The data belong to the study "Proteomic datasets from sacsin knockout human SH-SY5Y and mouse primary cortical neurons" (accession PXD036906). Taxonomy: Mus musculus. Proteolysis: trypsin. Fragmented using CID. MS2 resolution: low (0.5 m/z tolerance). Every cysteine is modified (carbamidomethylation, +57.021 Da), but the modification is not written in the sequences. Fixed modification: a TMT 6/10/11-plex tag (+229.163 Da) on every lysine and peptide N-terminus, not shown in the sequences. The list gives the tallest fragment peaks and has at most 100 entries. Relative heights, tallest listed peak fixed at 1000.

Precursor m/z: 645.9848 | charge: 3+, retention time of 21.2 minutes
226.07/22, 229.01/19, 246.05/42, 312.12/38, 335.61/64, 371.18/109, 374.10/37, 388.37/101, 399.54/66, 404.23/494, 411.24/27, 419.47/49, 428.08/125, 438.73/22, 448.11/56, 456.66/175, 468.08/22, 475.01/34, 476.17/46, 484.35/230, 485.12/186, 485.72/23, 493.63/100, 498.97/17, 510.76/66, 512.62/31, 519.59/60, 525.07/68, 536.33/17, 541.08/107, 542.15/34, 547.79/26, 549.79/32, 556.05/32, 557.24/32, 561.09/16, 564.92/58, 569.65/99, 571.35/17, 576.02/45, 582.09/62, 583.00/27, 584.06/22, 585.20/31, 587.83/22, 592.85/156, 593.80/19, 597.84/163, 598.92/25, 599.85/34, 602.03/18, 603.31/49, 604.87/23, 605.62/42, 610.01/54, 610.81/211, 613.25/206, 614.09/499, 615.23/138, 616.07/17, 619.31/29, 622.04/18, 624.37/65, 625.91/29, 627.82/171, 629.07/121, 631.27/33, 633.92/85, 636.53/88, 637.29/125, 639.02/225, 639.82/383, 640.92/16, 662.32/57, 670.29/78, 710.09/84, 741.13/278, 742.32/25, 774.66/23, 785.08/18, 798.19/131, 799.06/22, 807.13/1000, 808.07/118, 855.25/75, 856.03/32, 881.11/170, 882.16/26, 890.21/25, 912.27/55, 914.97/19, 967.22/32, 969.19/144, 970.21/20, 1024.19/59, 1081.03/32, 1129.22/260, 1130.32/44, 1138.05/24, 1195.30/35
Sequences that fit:
* GTPQGAGGGGCPAGGGGVHR: 0.99
Mods: only the fixed ones
Formula: C75[13C]4H127N28[15N]O26S
Calculated mass: 1934.9332 Da
Precursor mass error: -0.3 ppm
Intensity explained: 64%
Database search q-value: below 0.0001
From protein: Zinc finger X-linked protein ZXDB (Zxdb, A2CE44)
Position in protein: 11-30
Protein's organism: Mus musculus
Residues the ladder does not order: G1-T2, P3-Q4, G17-H19
Annotation: {"468.08": "y4", "525.07": "y5", "582.09": "y6", "639.02": "y7", "710.09": "y8", "807.13": "y9", "404.23": "y9^2", "967.22": "y10", "1024.19": "y11", "512.62": "y11^2", "541.08": "y12^2", "569.65": "y13^2", "1195.30": "y14", "597.84": "y14^2", "633.92": "y15^2", "774.66": "y18^2", "613.25": "b4", "741.13": "b6", "371.18": "b6^2", "798.19": "b7", "855.25": "b8", "428.08": "b8^2", "912.27": "b9", "456.66": "b9^2", "969.19": "b10", "1129.22": "b11", "614.09": "b12^2", "881.11": "b19^2", "484.35": "y10^2 or y17^3", "639.82": "parent-18^3", "583.00": "y6 M+1", "742.32": "b6 M+1", "799.06": "b7 M+1", "808.07": "y9 M+1", "970.21": "b10 M+1", "1130.32": "b11 M+1"}